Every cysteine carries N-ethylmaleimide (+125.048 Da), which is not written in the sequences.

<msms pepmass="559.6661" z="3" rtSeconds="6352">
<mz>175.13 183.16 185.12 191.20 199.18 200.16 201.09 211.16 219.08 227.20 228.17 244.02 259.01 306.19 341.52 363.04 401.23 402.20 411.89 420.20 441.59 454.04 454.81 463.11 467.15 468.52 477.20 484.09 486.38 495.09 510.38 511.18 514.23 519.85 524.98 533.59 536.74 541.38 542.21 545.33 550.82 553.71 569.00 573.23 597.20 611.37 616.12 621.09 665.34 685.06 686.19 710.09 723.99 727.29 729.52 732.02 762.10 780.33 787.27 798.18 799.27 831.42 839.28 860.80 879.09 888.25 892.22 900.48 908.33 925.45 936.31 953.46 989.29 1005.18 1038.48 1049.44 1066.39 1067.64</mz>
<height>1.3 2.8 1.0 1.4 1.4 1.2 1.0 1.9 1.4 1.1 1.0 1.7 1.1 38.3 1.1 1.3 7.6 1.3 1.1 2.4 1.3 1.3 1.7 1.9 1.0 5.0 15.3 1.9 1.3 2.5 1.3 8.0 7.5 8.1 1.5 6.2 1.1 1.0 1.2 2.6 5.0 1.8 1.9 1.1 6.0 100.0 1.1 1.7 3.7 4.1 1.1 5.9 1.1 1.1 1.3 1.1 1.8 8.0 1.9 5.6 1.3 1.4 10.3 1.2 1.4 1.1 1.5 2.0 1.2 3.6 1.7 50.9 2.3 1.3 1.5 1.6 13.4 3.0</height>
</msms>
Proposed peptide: AFQHILENIPIIIR
Reliability: 99%
PTMs: none
Calculated mass: 1675.9774 Da
Precursor error: -0.5 ppm
Matched intensity: 64%
Bond coverage: 6 of 13
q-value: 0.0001
Precursor neutral mass: 1675.976 Da
Stretches of unproven order: A1-L6, I12-R14
Fragment annotation:
y3	401.23
y4	514.23
y5	611.37
y5^2	306.19
b6	710.09
b7	839.28
b8	953.46
b8^2	477.20
b9	1066.39
b9^2	533.59
y3+i	402.20

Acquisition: The sample was digested using trypsin. Acquisition details: instrument Orbitrap Fusion Lumos, fragmentation HCD. MS2 resolution: low (0.5 m/z tolerance).